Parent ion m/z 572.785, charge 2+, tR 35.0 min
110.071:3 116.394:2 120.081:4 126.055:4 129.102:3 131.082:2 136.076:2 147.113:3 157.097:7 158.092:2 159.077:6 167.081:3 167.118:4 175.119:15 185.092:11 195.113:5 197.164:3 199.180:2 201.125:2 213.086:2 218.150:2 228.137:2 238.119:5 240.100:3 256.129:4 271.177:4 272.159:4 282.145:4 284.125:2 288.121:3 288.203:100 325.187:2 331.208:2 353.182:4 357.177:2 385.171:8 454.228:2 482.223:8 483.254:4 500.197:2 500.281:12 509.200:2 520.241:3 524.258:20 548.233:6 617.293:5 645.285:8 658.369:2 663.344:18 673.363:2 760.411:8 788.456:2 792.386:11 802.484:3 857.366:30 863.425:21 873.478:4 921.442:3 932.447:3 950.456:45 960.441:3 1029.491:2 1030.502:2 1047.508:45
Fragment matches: y1 at 175.119, y2 at 288.203, y4 at 500.281, y5 at 663.344, y6 at 792.386, y7 at 863.425, y8 at 950.456, y9 at 1047.508, y9^2+ at 524.258, b2 at 195.113, b3 at 282.145, b4 at 353.182, b5 at 482.223, b6 at 645.285, b8 at 857.366, y1-NH3 at 158.092, y2-NH3 at 271.177, y4-NH3 at 483.254, y8-H2O at 932.447, y9-H2O at 1029.491, a2 at 167.118, a4 at 325.187, a5 at 454.228, a6 at 617.293, int SA-CO at 131.082, int PS-CO at 157.097, int SA at 159.077, int PS-H2O at 167.081, int PS at 185.092, int PD at 213.086, int PSA-H2O at 238.119, int PSA at 256.129, int SAE at 288.121, int PSAE at 385.171, int PSAEY at 548.233, immonium Y at 136.076, y9-H2O iso1 at 1030.502
Best candidate: PPSAEYPDLR [confident, 99%]
Modified residues: none
Elemental formula: C51H77N13O17
Matched intensity: 85%
Bonds covered: 8 of 9
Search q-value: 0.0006
Source protein: Creatine kinase U-type, mitochondrial (CKMT1, Q9TTK8)
Termini: one end was not made by the enzyme

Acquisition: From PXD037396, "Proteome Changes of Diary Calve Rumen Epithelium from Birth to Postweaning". Taxonomy: Bos taurus. Experimental condition: strain: Holstein; material: rumen epithelium. The enzyme used for digestion was trypsin. Fragment spectra were generated by HCD and measured on Q Exactive HF.